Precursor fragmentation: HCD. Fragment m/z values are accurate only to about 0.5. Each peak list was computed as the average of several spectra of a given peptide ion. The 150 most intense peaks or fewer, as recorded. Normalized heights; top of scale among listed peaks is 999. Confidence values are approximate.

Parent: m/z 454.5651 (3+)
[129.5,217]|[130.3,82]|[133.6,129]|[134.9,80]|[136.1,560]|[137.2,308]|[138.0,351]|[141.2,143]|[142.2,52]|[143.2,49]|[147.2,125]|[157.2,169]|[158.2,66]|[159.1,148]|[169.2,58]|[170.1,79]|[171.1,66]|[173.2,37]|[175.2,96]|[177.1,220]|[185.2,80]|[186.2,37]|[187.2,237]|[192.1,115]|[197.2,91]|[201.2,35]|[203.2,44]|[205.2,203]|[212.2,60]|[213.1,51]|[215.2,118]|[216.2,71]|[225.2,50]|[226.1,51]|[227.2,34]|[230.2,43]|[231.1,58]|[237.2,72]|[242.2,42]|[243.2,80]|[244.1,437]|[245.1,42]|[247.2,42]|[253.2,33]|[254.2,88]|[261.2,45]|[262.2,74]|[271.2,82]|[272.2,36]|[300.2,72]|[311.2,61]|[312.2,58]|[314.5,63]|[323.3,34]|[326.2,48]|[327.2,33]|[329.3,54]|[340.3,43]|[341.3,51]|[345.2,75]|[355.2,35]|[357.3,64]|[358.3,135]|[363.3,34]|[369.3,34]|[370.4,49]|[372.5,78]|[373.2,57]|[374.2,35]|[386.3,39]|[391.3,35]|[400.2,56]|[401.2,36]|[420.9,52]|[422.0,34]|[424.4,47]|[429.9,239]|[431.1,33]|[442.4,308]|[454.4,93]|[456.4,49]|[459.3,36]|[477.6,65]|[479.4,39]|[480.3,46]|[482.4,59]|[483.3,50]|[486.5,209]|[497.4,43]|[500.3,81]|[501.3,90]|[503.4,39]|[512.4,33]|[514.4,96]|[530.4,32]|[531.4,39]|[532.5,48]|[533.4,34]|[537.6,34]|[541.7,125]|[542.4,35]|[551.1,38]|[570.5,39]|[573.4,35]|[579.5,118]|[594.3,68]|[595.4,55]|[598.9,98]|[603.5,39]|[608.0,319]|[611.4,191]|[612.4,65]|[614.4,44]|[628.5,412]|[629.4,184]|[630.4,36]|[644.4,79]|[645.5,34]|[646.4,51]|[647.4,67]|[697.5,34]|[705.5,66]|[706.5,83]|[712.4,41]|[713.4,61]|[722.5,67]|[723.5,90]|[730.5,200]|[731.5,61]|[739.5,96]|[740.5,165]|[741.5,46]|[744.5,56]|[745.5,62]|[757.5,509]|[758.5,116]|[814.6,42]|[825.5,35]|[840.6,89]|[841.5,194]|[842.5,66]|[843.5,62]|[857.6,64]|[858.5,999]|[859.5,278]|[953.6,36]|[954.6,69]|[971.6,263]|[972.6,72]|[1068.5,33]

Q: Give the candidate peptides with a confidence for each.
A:
1. FGGELTENRPNK - 99%

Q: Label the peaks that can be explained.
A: 147.2 = y1 | 261.2 = y2 | 358.3 = y3 | 514.4 = y4 | 628.5 = y5 | 757.5 = y6 | 858.5 = y7 | 429.9 = y7^2+ | 971.6 = y8 | 486.5 = y8^2+ | 579.5 = y10^2+ | 608.0 = y11^2+ | 205.2 = b2 | 262.2 = b3 | 391.3 = b4 | 611.4 = y5-17 | 739.5 = y6-18 | 740.5 = y6-17 | 841.5 = y7-17 | 598.9 = y11-18^2+ | 187.2 = b2-18 | 177.1 = a2 | 244.1 = b3-18 or y2-17 | 612.4 = y5-17 isotope | 629.4 = y5 isotope | 741.5 = y6-17 isotope | 758.5 = y6 isotope | 842.5 = y7-17 isotope | 859.5 = y7 isotope | 972.6 = y8 isotope

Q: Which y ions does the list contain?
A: y1, y2, y3, y4, y5, y6, y7, y8, y10 and y11.

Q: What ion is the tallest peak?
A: m/z 858.5 is identified as y7, representing the last 7 residues (TENRPNK), charge 1+.